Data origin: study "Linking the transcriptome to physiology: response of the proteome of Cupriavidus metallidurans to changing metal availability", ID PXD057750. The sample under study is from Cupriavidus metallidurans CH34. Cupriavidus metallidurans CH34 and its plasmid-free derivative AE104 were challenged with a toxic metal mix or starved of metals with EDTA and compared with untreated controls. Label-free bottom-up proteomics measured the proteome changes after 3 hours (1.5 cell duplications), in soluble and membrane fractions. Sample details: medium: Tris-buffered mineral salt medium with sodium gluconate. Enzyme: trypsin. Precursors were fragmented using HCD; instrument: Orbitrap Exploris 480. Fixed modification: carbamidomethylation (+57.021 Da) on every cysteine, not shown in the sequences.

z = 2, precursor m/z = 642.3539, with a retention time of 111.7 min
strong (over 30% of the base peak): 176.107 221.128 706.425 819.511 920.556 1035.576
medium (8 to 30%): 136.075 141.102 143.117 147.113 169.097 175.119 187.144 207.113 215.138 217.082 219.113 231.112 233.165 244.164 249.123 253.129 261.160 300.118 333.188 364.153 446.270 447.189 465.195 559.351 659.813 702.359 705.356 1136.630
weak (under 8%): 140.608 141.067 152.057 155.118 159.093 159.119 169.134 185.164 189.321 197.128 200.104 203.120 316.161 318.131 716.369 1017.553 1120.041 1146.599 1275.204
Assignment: FTDTIFIIGTR 99%
Theoretical neutral mass: 1282.6921 Da
Precursor error: +0.9 ppm
Bonds covered: 9 of 10
Protein: Glutamate and aspartate transporter subunit periplasmic-binding component of ABC superfamily (gltI, Q1LRE1)
Residues: 123-133
Specificity: one end was not made by the enzyme
Order not shown by the fragments: G9-T10
Ion assignments: 175.12 is y1, 187.14 is int. TI-28, 197.13 is int. TI-18, 215.14 is int. TI, 217.08 is int. TD, 221.13 is a2, 231.11 is b2-18, 233.17 is int. IF-28, 249.12 is b2, 261.16 is int. IF, 300.12 is int. TDT-18, 316.16 is y3-17, 318.13 is int. TDT, 333.19 is y3, 364.15 is b3, 446.27 is y4, 447.19 is b4-18, 465.20 is b4, 559.35 is y5, 706.43 is y6, 819.51 is y7, 920.56 is y8, 1035.58 is y9, 1136.63 is y10